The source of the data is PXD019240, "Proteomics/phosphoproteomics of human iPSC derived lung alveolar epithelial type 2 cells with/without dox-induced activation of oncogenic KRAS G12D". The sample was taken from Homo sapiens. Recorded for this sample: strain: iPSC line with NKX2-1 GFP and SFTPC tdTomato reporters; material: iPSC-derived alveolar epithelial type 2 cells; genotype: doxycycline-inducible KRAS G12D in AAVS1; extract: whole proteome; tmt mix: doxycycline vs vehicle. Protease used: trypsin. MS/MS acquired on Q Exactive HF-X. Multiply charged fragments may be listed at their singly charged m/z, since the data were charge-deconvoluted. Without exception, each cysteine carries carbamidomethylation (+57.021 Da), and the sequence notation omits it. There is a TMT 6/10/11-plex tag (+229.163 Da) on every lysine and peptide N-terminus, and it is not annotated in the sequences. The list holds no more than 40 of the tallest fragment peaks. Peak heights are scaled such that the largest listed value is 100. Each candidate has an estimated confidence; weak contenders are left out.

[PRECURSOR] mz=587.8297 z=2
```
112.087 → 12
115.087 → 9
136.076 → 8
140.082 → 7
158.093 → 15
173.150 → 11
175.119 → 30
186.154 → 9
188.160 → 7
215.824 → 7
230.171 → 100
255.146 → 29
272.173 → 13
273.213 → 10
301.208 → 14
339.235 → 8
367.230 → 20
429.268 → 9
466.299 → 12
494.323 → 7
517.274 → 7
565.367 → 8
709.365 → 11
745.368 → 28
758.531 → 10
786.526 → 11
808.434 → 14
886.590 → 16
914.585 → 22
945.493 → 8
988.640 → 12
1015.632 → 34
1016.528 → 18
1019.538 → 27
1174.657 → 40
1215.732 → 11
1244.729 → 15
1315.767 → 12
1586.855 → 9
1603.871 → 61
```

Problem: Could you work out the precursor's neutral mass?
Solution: 1173.645 Da, i.e. (m/z − 1.00728) × 2.

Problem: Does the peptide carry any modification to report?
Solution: No.

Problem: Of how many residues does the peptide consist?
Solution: A total of 9 residues.

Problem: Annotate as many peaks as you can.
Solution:
175.12	y1 +R
709.37	y7
808.43	y8 +V
367.23	b1 +H
466.30	b2 +V
565.37	b3 +V
158.09	y1-17
339.24	a1
1174.66	parent
112.09	Imm-R-17
230.17	tag ion

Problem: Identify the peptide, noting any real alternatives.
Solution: HVVFSGSGR
Certainty: very strong

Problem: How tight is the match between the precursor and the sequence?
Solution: Theoretical m/z = 587.8301, thus error = -0.8 ppm.

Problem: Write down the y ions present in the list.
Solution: y1, y7 and y8.

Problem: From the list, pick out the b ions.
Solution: b1, b2 and b3.

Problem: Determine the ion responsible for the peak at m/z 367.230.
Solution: m/z 367.230 = b1; the first residue (H), charge 1+.